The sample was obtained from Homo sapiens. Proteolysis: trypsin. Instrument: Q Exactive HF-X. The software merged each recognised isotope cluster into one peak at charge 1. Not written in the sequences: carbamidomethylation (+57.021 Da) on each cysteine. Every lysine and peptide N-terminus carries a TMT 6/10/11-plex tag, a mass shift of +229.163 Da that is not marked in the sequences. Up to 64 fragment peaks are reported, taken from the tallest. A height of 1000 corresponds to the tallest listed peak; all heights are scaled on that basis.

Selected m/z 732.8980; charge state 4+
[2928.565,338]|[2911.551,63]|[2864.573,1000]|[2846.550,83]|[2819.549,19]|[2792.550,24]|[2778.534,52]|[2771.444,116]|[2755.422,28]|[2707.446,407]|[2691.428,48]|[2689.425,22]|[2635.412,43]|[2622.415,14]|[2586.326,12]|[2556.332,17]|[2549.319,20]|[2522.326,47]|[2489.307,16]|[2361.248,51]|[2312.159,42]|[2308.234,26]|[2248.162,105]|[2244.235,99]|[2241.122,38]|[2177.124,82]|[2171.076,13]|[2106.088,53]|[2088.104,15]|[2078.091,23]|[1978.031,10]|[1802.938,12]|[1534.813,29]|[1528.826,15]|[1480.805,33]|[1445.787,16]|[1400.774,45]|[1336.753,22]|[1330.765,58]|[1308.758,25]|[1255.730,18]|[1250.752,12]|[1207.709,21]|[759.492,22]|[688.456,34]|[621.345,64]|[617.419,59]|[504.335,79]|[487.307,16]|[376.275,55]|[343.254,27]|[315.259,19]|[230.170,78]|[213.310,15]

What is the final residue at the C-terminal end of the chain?
The residue is lysine (K).

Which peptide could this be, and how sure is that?
IYDTQKEM[+15.9949]DREASQAALQK
Posterior probability: 0.99

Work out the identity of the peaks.
230.170: intact tag; 315.259: a1; 343.254: b1; 376.275: y1; 487.307: y2-NH3; 504.335: y2; 617.419: y3; 621.345: b3; 688.456: y4; 759.492: y5; 1207.709: b6; 1308.758: a7; 1330.765: y10; 1336.753: b7; 1445.787: y11; 1528.826: y12-CH4SO; 1534.813: b9-CH4SO; 1978.031: b13-CH4SO; 2106.088: b14-CH4SO; 2177.124: b15-CH4SO; 2241.122: b15; 2244.235: y16-CH4SO; 2248.162: b16-CH4SO; 2308.234: y16; 2312.159: b16; 2361.248: b17-CH4SO; 2489.307: b18-CH4SO; 2522.326: y18-CH4SO; 2586.326: y18; 2928.565: prec

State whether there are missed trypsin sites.
n = 2; after K6 and R10.